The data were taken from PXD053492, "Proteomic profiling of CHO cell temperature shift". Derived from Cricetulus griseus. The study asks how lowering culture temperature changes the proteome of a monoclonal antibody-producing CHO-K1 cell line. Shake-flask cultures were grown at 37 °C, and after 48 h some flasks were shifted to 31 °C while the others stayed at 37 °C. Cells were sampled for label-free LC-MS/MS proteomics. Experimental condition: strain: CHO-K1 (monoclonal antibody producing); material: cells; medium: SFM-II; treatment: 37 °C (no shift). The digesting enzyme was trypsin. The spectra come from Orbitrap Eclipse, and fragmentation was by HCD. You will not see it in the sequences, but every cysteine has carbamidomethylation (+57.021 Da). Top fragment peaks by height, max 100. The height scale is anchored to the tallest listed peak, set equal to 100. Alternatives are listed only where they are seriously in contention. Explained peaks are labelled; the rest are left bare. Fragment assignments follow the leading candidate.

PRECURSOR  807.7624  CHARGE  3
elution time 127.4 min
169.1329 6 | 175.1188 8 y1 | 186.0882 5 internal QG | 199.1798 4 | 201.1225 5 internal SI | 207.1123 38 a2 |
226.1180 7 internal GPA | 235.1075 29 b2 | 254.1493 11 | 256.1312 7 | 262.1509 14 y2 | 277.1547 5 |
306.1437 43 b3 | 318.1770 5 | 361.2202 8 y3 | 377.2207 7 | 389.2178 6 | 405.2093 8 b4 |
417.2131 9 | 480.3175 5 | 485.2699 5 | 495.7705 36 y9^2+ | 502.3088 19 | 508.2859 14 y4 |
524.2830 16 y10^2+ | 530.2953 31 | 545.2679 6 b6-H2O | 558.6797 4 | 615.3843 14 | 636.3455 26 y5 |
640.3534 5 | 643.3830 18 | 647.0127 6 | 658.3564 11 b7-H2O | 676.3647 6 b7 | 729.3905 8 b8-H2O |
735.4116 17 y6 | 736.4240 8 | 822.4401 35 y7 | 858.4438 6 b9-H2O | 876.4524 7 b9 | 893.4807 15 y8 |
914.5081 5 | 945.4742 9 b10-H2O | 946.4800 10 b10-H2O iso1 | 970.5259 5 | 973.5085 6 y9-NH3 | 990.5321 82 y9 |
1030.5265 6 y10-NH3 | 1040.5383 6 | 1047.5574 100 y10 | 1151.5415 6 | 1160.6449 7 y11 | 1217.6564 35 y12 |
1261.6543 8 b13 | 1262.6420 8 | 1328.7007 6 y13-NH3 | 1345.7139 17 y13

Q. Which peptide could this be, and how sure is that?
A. {"SFAVGTLAESIQGLGPASVQFVSR": 0.99}

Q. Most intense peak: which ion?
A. That peak, m/z 1047.5574, is y10: the last 10 residues (GPASVQFVSR), charge 1+.

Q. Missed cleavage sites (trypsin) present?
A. None present.

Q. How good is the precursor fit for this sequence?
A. Computed m/z 807.7639, giving -1.9 ppm error.

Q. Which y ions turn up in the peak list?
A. y1, y2, y3, y4, y5, y6, y7, y8, y9, y10, y11, y12 and y13.